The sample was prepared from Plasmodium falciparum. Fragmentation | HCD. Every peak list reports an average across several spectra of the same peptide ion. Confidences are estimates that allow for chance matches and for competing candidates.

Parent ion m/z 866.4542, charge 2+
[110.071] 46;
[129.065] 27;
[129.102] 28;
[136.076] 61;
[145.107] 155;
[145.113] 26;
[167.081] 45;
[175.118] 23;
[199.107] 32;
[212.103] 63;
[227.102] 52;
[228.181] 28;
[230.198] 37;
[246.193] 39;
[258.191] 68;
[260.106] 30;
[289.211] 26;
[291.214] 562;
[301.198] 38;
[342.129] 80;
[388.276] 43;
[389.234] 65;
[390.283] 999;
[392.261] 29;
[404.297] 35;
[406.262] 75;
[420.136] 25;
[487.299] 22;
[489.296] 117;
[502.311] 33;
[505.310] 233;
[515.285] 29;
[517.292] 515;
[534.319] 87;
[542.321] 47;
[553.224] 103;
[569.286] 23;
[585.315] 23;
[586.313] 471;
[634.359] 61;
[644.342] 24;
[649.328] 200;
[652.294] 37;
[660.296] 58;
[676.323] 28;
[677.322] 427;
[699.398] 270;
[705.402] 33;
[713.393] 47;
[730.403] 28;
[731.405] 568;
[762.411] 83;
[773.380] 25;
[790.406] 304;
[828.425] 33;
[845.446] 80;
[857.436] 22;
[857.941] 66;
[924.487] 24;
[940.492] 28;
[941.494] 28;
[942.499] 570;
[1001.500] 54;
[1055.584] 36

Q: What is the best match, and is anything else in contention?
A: (+144.10)-LMQC(+57.02)LPNPEDVK(+144.10) 99%

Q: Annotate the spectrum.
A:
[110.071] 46 ?;
[129.065] 27 ?;
[129.102] 28 ?;
[136.076] 61 ?;
[145.107] 155 intact tag;
[145.113] 26 ?;
[167.081] 45 ?;
[175.118] 23 ?;
[199.107] 32 PE-CO internal;
[212.103] 63 PN internal;
[227.102] 52 PE internal;
[228.181] 28 ?;
[230.198] 37 a1;
[246.193] 39 ?;
[258.191] 68 b1;
[260.106] 30 MQ internal;
[289.211] 26 ?;
[291.214] 562 y1;
[301.198] 38 ?;
[342.129] 80 PED internal;
[388.276] 43 ?;
[389.234] 65 b2;
[390.283] 999 y2;
[392.261] 29 ?;
[404.297] 35 ?;
[406.262] 75 ?;
[420.136] 25 MQC(+57.02) internal;
[487.299] 22 y3-H2O;
[489.296] 117 a3;
[502.311] 33 ?;
[505.310] 233 y3;
[515.285] 29 ?;
[517.292] 515 b3;
[534.319] 87 ?;
[542.321] 47 ?;
[553.224] 103 PNPED internal;
[569.286] 23 ?;
[585.315] 23 ?;
[586.313] 471 ?;
[634.359] 61 ?;
[644.342] 24 ?;
[649.328] 200 a4;
[652.294] 37 PNPEDV internal;
[660.296] 58 b4-NH3;
[676.323] 28 ?;
[677.322] 427 b4;
[699.398] 270 ?;
[705.402] 33 ?;
[713.393] 47 y5-H2O;
[730.403] 28 ?;
[731.405] 568 y5;
[762.411] 83 a5;
[773.380] 25 b5-NH3;
[790.406] 304 b5;
[828.425] 33 y6-NH3;
[845.446] 80 y6;
[857.436] 22 ?;
[857.941] 66 precursor-NH3++;
[924.487] 24 y7-H2O;
[940.492] 28 ?;
[941.494] 28 ?;
[942.499] 570 y7;
[1001.500] 54 b7;
[1055.584] 36 y8

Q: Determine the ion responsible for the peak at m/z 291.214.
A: For m/z 291.214, the assignment is y1: the last residue (K), charge 1+.